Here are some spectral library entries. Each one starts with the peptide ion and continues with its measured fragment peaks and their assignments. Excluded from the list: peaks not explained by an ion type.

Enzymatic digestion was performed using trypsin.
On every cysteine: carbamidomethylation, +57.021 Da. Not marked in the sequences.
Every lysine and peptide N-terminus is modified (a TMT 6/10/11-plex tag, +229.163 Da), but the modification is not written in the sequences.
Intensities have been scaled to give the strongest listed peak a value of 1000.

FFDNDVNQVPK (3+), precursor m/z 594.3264
m=120.08 h=42 = imm F, m=230.17 h=284 = tag ion, m=237.17 h=105 = y2^2, m=243.11 h=82 = int NQ, m=349.24 h=28 = a1,
m=376.28 h=344 = y1, m=377.24 h=113 = b1, m=473.33 h=1000 = y2, m=524.31 h=110 = b2, m=572.40 h=51 = y3,
m=639.33 h=167 = b3, m=753.37 h=78 = b4, m=851.38 h=27 = b5-NH3, m=868.40 h=611 = b5, m=967.47 h=78 = b6
Match confidence: 0.99

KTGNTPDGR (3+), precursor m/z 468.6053
m=112.09 h=118 = imm R-NH3, m=158.09 h=180 = y1-NH3, m=175.12 h=305 = y1, m=215.11 h=73 = y2-NH3, m=230.17 h=399 = tag ion,
m=232.14 h=1000 = y2, m=294.22 h=60 = b1^2, m=373.25 h=62 = b3^2, m=430.27 h=185 = b4^2, m=480.80 h=163 = b5^2,
m=586.84 h=342 = b7^2
Match confidence: 0.99

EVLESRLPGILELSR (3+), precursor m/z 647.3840
m=158.09 h=96 = y1-NH3, m=175.12 h=340 = y1, m=230.17 h=1000 = tag ion, m=359.21 h=135 = b1, m=375.23 h=159 = y3,
m=458.28 h=164 = b2, m=472.27 h=226 = b6^2, m=520.30 h=151 = b7-NH3^2, m=571.36 h=179 = b3, m=620.87 h=362 = y11^2,
m=662.39 h=143 = b10^2, m=700.41 h=220 = b4, m=718.93 h=134 = b11^2, m=783.46 h=244 = b12^2, m=787.46 h=97 = y7,
m=791.47 h=124 = y14^2, m=884.52 h=422 = y8, m=926.51 h=103 = b6-NH3, m=997.60 h=91 = y9
Match confidence: 0.99

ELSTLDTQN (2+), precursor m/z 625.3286
m=133.06 h=264 = y1, m=189.09 h=128 = int ST, m=199.07 h=185 = int DT-H2O, m=217.08 h=141 = int DT, m=229.12 h=90 = int LD,
m=230.11 h=206 = int TQ, m=230.17 h=340 = tag ion, m=243.11 h=294 = y2-H2O, m=244.09 h=273 = y2-NH3, m=261.12 h=75 = y2,
m=331.22 h=127 = a1, m=359.21 h=517 = b1, m=444.30 h=108 = a2, m=472.30 h=461 = b2, m=531.33 h=77 = a3,
m=541.32 h=214 = b3-H2O, m=559.33 h=592 = b3, m=632.38 h=209 = a4, m=642.37 h=655 = b4-H2O, m=660.38 h=1000 = b4,
m=745.47 h=116 = a5, m=755.45 h=144 = b5-H2O, m=773.46 h=275 = b5, m=888.49 h=757 = b6, m=971.52 h=68 = b7-H2O
Match confidence: 0.99